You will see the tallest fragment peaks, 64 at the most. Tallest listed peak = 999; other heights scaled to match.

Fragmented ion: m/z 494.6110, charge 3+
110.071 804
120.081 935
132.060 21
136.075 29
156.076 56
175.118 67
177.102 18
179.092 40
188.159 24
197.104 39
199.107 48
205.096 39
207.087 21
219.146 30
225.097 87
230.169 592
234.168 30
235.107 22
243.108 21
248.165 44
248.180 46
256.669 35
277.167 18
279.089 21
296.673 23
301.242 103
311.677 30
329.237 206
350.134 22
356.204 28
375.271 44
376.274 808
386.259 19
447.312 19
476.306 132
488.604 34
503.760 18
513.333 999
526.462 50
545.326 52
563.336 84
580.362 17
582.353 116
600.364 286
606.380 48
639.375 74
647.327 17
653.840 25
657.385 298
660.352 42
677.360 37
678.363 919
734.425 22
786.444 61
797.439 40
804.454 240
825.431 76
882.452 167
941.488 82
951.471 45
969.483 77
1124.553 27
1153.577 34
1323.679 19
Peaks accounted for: 376.274 y1 +K(+229.16) | 513.333 y2 +H | 600.364 y3 +S | 657.385 y4 +G | 804.454 y5 +F | 503.760 y7^2+ +SD | 1153.577 y8 +F | 329.237 b1 +(+229.16)-V | 476.306 b2 +F | 563.336 b3 +S | 678.363 b4 +D | 825.431 b5 +F | 882.452 b6 +G | 969.483 b7 +S | 582.353 y3-H2O | 639.375 y4-H2O | 786.444 y5-H2O | 545.326 b3-H2O | 660.352 b4-H2O | 951.471 b7-H2O | 301.242 a1 | 797.439 a5 | 941.488 a7 | 488.604 precursor-H2O^3+ | 177.102 internal FG-CO | 197.104 internal SH-CO | 205.096 internal FG | 207.087 internal SH-H2O | 225.097 internal SH | 235.107 internal FS | 350.134 internal FSD | 110.071 imm. H | 120.081 imm. F | 230.169 tag ion
Suggested sequence: (+229.16)-VFSDFGSHK(+229.16)
P(correct): 0.99
Modifications: a TMT 6/10/11-plex tag on the N-terminus and a TMT 6/10/11-plex tag on K9
Elemental formula: C63[13C]8H106N14[15N]2O18
Matched intensity: 89%
Backbone bonds with an ion: 8 of 8
Neutral mass: 1480.811 Da

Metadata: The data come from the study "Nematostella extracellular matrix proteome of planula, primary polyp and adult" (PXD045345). The analysed material came from Nematostella vectensis. Experimental condition: material: decellularized mesoglea (extracellular matrix). The proteins had been digested by trypsin. Data were collected on Q Exactive.